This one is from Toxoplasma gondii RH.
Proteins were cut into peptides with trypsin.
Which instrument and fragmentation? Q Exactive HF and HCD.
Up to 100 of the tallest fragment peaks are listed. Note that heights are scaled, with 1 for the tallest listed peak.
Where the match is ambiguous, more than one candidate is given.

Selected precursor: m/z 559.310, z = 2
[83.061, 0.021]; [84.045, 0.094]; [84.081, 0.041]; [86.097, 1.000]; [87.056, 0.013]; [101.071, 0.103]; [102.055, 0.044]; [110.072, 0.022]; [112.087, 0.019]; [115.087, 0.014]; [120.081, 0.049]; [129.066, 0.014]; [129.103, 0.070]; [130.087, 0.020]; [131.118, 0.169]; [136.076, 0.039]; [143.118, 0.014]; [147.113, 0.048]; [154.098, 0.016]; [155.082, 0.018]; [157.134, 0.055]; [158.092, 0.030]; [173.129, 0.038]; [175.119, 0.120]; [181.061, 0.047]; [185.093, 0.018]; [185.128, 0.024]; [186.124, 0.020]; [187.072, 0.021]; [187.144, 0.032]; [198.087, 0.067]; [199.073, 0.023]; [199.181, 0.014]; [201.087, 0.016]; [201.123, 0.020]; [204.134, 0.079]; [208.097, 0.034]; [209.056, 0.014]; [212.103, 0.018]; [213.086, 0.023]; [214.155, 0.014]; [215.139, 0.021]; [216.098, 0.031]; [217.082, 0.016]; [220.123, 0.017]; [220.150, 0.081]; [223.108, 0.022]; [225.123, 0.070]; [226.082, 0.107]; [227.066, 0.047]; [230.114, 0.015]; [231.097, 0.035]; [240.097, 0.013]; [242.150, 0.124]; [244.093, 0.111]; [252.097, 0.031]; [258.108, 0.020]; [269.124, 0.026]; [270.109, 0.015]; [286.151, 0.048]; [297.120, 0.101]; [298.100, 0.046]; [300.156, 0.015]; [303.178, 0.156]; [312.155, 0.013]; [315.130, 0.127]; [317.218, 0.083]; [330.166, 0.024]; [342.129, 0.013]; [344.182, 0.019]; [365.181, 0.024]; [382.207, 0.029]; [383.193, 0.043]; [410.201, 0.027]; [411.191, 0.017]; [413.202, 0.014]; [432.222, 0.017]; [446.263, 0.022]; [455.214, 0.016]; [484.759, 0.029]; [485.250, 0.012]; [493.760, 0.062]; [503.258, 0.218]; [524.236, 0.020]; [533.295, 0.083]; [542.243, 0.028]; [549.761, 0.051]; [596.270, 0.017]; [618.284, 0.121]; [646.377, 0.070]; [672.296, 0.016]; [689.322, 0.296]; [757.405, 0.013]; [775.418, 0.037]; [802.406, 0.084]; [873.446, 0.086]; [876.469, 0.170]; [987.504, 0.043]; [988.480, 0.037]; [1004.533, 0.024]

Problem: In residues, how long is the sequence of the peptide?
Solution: Number of residues: 10.

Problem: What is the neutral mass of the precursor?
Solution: Multiplying (m/z − 1.00728) by 2 gives a neutral mass of 1116.605 Da.

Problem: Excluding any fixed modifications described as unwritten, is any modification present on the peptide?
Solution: No reportable modification.

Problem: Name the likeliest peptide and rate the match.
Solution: IQTELSELGK 99%

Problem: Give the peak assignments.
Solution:
m/z 84.045: imm E-H2O
m/z 84.081: imm K-NH3
m/z 86.097: imm L/I
m/z 101.071: imm Q
m/z 102.055: imm E
m/z 129.103: y1-H2O
m/z 130.087: y1-NH3
m/z 147.113: y1
m/z 186.124: y2-H2O
m/z 204.134: y2
m/z 214.155: a2
m/z 225.123: b2-NH3
m/z 242.150: b2
m/z 300.156: internal ELG
m/z 312.155: internal ELS-H2O
m/z 317.218: y3
m/z 330.166: internal ELS
m/z 344.182: internal TEL
m/z 446.263: y4
m/z 455.214: b4-NH3
m/z 493.760: y9-H2O++
m/z 533.295: y5
m/z 646.377: y6
m/z 757.405: y7-H2O
m/z 775.418: y7
m/z 876.469: y8
m/z 987.504: y9-NH3
m/z 1004.533: y9

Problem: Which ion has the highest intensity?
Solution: What appears at m/z 86.097 is imm L/I, namely the immonium ion of leucine or isoleucine.

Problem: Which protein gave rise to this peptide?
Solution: Alpha-galactosidase (TGRH88_003420, A0A7J6KDS8), residues 279 to 288.